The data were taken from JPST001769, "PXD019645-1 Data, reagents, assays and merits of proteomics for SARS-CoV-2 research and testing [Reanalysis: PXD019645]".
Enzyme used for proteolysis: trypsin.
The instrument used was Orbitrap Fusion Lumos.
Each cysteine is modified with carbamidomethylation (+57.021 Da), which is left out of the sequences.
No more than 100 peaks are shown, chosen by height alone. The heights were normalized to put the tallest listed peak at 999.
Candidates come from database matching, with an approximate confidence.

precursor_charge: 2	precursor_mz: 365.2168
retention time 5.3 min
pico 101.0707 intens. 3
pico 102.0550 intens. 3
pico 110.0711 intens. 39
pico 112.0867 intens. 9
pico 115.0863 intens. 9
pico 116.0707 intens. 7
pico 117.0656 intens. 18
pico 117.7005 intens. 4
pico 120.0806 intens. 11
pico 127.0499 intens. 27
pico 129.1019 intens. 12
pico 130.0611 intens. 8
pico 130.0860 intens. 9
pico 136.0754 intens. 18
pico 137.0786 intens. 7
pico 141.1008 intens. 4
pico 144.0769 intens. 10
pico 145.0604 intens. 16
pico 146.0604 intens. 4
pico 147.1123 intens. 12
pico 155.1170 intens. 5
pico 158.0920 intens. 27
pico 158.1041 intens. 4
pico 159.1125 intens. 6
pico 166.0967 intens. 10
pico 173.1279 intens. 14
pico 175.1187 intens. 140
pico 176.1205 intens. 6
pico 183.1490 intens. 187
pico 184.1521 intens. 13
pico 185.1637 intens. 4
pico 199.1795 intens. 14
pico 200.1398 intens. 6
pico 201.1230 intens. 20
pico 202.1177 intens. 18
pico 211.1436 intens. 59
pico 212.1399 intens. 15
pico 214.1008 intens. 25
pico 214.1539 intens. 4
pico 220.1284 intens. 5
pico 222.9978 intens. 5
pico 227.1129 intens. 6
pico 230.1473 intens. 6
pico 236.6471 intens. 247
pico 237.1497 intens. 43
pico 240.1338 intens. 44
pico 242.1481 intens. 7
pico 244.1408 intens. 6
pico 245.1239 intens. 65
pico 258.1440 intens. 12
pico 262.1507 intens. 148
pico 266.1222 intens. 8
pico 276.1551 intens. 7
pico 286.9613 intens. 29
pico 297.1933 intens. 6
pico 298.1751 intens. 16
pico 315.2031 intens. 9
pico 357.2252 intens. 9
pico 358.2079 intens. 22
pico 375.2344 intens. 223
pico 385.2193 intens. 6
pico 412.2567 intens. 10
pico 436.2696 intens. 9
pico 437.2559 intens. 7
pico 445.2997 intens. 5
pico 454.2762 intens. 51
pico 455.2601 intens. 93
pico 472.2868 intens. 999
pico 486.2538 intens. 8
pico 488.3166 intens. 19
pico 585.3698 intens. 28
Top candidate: GSIPISR
Match probability: 80%
Other contenders: GSLPLSR [20%]
Leucine and isoleucine cannot be told apart here.
What each peak is for the leading candidate:
472.2868  y4
236.6471  y4²⁺
375.2344  y3
183.1490  int(IP-CO)
262.1507  y2
175.1187  y1
455.2601  y4-NH3
245.1239  y2-NH3
211.1436  int(IP)
454.2762  y4-H2O
240.1338  b3-H2O
237.1497  y4²⁺ iso1
585.3698  y5
127.0499  b2-H2O
158.0920  y1-NH3
358.2079  y3-NH3
201.1230  int(SI)
117.0656  a2
298.1751  int(SIP)
145.0604  b2
173.1279  int(SI-CO)
184.1521  int(IP-CO) iso1
258.1440  b3
112.0867  immonium R-NH3
357.2252  y3-H2O
230.1473  a3
244.1408  y2-H2O
176.1205  y1 iso1